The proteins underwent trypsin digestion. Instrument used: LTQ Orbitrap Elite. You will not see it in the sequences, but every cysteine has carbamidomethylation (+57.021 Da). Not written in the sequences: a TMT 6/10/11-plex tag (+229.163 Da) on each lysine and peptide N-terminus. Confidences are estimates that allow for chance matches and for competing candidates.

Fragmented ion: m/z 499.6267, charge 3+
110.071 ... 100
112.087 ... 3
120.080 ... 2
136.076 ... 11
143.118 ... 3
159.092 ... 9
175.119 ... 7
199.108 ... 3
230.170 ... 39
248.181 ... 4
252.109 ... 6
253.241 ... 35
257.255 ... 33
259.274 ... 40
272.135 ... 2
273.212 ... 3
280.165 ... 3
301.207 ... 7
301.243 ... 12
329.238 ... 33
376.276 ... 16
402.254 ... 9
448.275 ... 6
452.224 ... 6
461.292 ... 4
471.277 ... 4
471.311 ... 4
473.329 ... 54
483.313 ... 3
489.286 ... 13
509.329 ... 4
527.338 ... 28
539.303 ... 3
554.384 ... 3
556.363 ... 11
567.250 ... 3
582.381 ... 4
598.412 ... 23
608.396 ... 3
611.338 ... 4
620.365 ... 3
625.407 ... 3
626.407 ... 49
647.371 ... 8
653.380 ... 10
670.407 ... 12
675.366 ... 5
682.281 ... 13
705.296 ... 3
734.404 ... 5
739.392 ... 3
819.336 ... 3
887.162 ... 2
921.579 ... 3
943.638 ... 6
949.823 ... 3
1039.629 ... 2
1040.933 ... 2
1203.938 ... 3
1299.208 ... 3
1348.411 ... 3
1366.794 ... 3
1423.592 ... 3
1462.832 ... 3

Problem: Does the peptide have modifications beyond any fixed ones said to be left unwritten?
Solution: Yes: oxidation on M7.

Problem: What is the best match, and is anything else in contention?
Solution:
  VPTVHNM[+15.9949]PK (99%)

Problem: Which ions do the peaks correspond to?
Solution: 110.071 is H immonium, 199.108 is internal PT, 230.170 is whole tag, 252.109 is internal HN, 301.243 is a1+, 329.238 is b1+, 376.276 is y1+, 473.329 is y2+, 509.329 is b3-H2O+, 527.338 is b3+, 556.363 is y3-CH4SO+, 598.412 is a4+, 608.396 is b4-H2O+, 620.365 is y3+, 626.407 is b4+, 670.407 is y4-CH4SO+, 734.404 is y4+
Probably co-isolated: ATSWHDDYNR [z=3] - 175.119 is y1+, 402.254 is b2+, 452.224 is y3+, 489.286 is b3+, 567.250 is y4+, 675.366 is b4+, 682.281 is y5+, 819.336 is y6+